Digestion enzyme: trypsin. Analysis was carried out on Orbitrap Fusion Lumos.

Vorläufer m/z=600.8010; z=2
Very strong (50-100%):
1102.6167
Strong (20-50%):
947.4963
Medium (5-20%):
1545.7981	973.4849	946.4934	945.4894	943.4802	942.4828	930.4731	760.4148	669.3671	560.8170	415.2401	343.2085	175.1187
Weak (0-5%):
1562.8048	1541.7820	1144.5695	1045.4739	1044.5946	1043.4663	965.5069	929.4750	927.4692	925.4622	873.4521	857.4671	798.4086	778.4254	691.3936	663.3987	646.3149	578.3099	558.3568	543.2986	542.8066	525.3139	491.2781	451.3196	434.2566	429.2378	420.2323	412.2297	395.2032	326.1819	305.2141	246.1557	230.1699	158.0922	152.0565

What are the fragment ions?
ion	m/z
y1 +R	175.1187
y2 +A	246.1557
y3 +P	343.2085
b1 +[+304.2071]-E	434.2566
b2 +G	491.2781
b3 +S	578.3099
b4 +L	691.3936
y1-NH3	158.0922
y3-NH3	326.1819
y4-H3PO4	412.2297
y5-H3PO4	525.3139
y7-H3PO4	669.3671
b5-H3PO4	760.4148
b6-H3PO4	857.4671
a4	663.3987
cleaved tag	305.2141

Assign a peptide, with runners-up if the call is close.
{"[+304.2071]-EGSLS[+79.9663]PAR": "firm, 99%"}

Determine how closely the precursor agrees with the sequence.
The error is +0.2 ppm relative to the theoretical m/z of 600.8009.

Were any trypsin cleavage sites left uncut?
None.